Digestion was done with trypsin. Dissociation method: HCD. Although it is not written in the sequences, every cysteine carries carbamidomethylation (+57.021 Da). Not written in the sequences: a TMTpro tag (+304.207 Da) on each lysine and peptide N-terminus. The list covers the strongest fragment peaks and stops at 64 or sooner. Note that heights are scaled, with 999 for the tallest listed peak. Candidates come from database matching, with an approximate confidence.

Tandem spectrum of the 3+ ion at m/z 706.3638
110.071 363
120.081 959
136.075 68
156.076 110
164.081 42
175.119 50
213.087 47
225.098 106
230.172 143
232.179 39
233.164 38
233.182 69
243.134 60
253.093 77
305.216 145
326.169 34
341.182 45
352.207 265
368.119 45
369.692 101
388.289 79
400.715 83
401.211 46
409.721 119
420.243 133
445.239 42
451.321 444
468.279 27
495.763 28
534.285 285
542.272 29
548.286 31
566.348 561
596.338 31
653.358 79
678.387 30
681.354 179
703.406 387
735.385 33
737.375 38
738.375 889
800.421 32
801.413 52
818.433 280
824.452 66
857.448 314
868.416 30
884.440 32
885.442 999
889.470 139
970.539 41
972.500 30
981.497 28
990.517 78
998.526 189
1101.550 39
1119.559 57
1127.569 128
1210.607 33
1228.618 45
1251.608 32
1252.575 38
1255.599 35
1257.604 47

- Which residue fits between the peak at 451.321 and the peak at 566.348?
  They sit 115.027 apart, and that matches aspartate (D) (residue mass 115.027).

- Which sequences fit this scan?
  1) DNFGFIETAN[Deamidated]HDK (confidence 99%)

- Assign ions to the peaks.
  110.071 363 Imm-H
120.081 959 Imm-F
136.075 68 ?
156.076 110 ?
164.081 42 ?
175.119 50 ?
213.087 47 ?
225.098 106 internal N[Deamidated]H-CO
230.172 143 ?
232.179 39 ?
233.164 38 ?
233.182 69 ?
243.134 60 internal IE
253.093 77 internal N[Deamidated]H
305.216 145 tag ion
326.169 34 ?
341.182 45 ?
352.207 265 y3^2
368.119 45 internal N[Deamidated]HD
369.692 101 ?
388.289 79 ?
400.715 83 y4-H2O^2
401.211 46 y4-NH3^2
409.721 119 y4^2
420.243 133 b1
445.239 42 y5^2
451.321 444 y1
468.279 27 ?
495.763 28 y6^2
534.285 285 b2
542.272 29 ?
548.286 31 ?
566.348 561 y2
596.338 31 ?
653.358 79 a3
678.387 30 ?
681.354 179 b3
703.406 387 y3
735.385 33 ?
737.375 38 ?
738.375 889 b4
800.421 32 y4-H2O
801.413 52 y4-NH3
818.433 280 y4
824.452 66 ?
857.448 314 a5
868.416 30 b5-NH3
884.440 32 ?
885.442 999 b5
889.470 139 y5
970.539 41 ?
972.500 30 y6-H2O
981.497 28 b6-NH3
990.517 78 y6
998.526 189 b6
1101.550 39 y7-H2O
1119.559 57 y7
1127.569 128 b7
1210.607 33 b8-H2O
1228.618 45 b8
1251.608 32 ?
1252.575 38 ?
1255.599 35 ?
1257.604 47 ?

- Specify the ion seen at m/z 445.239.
  The signal at m/z 445.239 corresponds to y5^2, namely the last 5 residues (ANHDK), charge 2+.